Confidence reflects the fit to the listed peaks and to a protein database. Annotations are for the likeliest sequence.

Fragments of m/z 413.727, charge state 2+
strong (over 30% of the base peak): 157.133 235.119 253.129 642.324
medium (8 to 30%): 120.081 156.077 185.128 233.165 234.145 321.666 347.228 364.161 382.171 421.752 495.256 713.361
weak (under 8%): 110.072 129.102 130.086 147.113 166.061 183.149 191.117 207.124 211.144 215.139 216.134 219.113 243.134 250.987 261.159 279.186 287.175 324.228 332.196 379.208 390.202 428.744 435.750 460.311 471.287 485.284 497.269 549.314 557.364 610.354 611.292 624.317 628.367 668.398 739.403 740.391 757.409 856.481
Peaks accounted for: [(110.072, "Imm-H"), (120.081, "Imm-F"), (156.077, "y1"), (157.133, "a2"), (185.128, "b2"), (191.117, "int AF-CO"), (215.139, "int LE-CO"), (219.113, "int AF"), (233.165, "int FL-CO"), (235.119, "y2-H2O"), (243.134, "int LE"), (253.129, "y2"), (261.159, "int FL"), (321.666, "y5^2"), (332.196, "b3"), (364.161, "y3-H2O"), (382.171, "y3"), (390.202, "int FLE"), (495.256, "y4"), (624.317, "y5-H2O"), (642.324, "y5"), (713.361, "y6")]
Sequence: LAFLEPH 99%
Modified residues: none
Theoretical neutral mass: 825.4385 Da
Explained intensity: 78%
Observed mass: 825.439 Da

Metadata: The sample was taken from Homo sapiens. How were the ions fragmented? By HCD.